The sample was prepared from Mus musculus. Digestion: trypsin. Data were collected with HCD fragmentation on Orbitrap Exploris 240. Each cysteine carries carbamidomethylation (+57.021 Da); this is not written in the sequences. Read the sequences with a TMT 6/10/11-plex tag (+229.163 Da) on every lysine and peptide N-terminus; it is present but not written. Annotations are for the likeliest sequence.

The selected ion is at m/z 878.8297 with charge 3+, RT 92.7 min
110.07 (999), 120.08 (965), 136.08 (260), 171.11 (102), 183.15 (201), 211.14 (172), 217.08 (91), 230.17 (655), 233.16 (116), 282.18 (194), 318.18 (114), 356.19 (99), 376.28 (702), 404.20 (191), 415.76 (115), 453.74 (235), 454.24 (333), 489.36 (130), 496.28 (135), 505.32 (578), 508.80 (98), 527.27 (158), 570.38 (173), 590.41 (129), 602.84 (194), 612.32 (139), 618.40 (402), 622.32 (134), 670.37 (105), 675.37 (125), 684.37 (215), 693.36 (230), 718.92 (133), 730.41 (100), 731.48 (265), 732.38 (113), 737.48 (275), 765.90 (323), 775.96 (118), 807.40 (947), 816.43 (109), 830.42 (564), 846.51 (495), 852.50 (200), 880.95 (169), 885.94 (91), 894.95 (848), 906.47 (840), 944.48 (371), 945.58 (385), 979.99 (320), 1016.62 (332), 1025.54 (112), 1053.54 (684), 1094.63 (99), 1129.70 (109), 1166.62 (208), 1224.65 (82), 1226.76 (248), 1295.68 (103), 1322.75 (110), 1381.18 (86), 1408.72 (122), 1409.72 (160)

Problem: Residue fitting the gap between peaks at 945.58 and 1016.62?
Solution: That is a gap of 71.04, so it matches alanine (A) (residue mass 71.04).

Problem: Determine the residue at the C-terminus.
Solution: Lysine, i.e. K.

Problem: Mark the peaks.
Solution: 376.28: y1 +K | 505.32: y2 +E | 618.40: y3 +L | 731.48: y4 +L | 846.51: y5 +D | 945.58: y6 +V | 1016.62: y7 +A | 1129.70: y8 +L | 1226.76: y9 +P | 622.32: b3 +MNF | 693.36: b4 +A | 807.40: b5 +N | 906.47: b6 +V | 1053.54: b7 +F | 1166.62: b8 +I | 1408.72: b11 +GAN | 1025.54: a7 | 171.11: int. IG | 183.15: int. PL-CO | 211.14: int. PL | 282.18: int. PLA | 318.18: int. FIG | 356.19: int. IGAN | 496.28: int. PLAVD | 120.08: Imm-F | 230.17: whole tag | 1409.72: b11+i

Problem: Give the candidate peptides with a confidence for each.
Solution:
* MNFANVFIGANPLAVDLLEK	0.99